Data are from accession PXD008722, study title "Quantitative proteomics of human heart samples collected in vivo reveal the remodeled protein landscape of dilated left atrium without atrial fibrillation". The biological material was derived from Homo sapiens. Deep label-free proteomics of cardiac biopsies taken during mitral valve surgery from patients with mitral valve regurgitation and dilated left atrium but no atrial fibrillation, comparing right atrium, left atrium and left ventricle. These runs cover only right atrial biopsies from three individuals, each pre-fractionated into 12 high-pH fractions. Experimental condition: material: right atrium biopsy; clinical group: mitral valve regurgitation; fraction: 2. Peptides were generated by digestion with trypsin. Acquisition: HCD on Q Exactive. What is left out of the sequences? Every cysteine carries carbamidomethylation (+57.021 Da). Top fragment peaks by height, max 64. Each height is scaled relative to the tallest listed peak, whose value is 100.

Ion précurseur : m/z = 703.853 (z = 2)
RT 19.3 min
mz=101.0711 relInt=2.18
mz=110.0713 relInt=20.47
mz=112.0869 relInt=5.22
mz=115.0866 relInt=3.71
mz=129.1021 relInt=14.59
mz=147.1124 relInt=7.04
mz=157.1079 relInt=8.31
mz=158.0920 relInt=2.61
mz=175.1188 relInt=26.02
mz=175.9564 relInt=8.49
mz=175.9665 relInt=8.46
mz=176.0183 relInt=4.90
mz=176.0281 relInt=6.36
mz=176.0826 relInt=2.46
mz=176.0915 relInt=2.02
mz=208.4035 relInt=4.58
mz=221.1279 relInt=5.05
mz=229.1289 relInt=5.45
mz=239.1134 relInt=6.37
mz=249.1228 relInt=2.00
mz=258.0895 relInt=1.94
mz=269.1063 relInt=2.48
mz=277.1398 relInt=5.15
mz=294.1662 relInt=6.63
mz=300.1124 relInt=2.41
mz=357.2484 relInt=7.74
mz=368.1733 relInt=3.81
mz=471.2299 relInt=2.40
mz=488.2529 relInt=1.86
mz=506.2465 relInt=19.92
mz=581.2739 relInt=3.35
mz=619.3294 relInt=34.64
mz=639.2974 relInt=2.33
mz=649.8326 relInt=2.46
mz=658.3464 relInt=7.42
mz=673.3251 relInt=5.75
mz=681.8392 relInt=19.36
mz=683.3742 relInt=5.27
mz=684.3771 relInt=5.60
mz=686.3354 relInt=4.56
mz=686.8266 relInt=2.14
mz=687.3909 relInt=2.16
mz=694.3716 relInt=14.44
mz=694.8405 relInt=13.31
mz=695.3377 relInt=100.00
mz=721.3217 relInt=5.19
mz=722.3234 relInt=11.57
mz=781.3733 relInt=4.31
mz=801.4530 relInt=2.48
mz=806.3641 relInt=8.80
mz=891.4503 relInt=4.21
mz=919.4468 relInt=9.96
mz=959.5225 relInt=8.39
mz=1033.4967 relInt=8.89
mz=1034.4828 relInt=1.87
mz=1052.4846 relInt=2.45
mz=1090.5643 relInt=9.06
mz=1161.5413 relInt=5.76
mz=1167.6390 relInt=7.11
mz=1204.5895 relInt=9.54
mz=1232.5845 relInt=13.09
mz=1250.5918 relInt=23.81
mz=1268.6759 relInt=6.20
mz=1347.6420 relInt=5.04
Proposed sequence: RCMGTVTLNQAR
P(correct): 99%
PTMs: only the fixed ones
Molecular formula: C55H99N21O18S2
Monoisotopic mass: 1405.6918 Da
Cleavages seen: 9 of 11
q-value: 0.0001
Protein's organism: Homo sapiens
Neutral mass: 1405.691 Da
Assignments:
mz=101.0711 relInt=2.18 ion=imm Q
mz=110.0713 relInt=20.47 ion=?
mz=112.0869 relInt=5.22 ion=imm R-NH3
mz=115.0866 relInt=3.71 ion=?
mz=129.1021 relInt=14.59 ion=?
mz=147.1124 relInt=7.04 ion=?
mz=157.1079 relInt=8.31 ion=y1-H2O
mz=158.0920 relInt=2.61 ion=y1-NH3
mz=175.1188 relInt=26.02 ion=y1
mz=175.9564 relInt=8.49 ion=?
mz=175.9665 relInt=8.46 ion=?
mz=176.0183 relInt=4.90 ion=?
mz=176.0281 relInt=6.36 ion=?
mz=176.0826 relInt=2.46 ion=?
mz=176.0915 relInt=2.02 ion=?
mz=208.4035 relInt=4.58 ion=?
mz=221.1279 relInt=5.05 ion=?
mz=229.1289 relInt=5.45 ion=y2-NH3
mz=239.1134 relInt=6.37 ion=?
mz=249.1228 relInt=2.00 ion=?
mz=258.0895 relInt=1.94 ion=?
mz=269.1063 relInt=2.48 ion=?
mz=277.1398 relInt=5.15 ion=?
mz=294.1662 relInt=6.63 ion=?
mz=300.1124 relInt=2.41 ion=b2-NH3
mz=357.2484 relInt=7.74 ion=?
mz=368.1733 relInt=3.81 ion=?
mz=471.2299 relInt=2.40 ion=y4-NH3
mz=488.2529 relInt=1.86 ion=y4
mz=506.2465 relInt=19.92 ion=?
mz=581.2739 relInt=3.35 ion=b10²⁺
mz=619.3294 relInt=34.64 ion=?
mz=639.2974 relInt=2.33 ion=?
mz=649.8326 relInt=2.46 ion=?
mz=658.3464 relInt=7.42 ion=?
mz=673.3251 relInt=5.75 ion=?
mz=681.8392 relInt=19.36 ion=?
mz=683.3742 relInt=5.27 ion=?
mz=684.3771 relInt=5.60 ion=y6-H2O
mz=686.3354 relInt=4.56 ion=?
mz=686.8266 relInt=2.14 ion=?
mz=687.3909 relInt=2.16 ion=?
mz=694.3716 relInt=14.44 ion=?
mz=694.8405 relInt=13.31 ion=precursor-H2O²⁺
mz=695.3377 relInt=100.00 ion=precursor-NH3²⁺
mz=721.3217 relInt=5.19 ion=?
mz=722.3234 relInt=11.57 ion=?
mz=781.3733 relInt=4.31 ion=?
mz=801.4530 relInt=2.48 ion=y7
mz=806.3641 relInt=8.80 ion=b7
mz=891.4503 relInt=4.21 ion=a8
mz=919.4468 relInt=9.96 ion=b8
mz=959.5225 relInt=8.39 ion=y9
mz=1033.4967 relInt=8.89 ion=b9
mz=1034.4828 relInt=1.87 ion=?
mz=1052.4846 relInt=2.45 ion=?
mz=1090.5643 relInt=9.06 ion=y10
mz=1161.5413 relInt=5.76 ion=b10
mz=1167.6390 relInt=7.11 ion=?
mz=1204.5895 relInt=9.54 ion=a11
mz=1232.5845 relInt=13.09 ion=b11
mz=1250.5918 relInt=23.81 ion=y11
mz=1268.6759 relInt=6.20 ion=?
mz=1347.6420 relInt=5.04 ion=?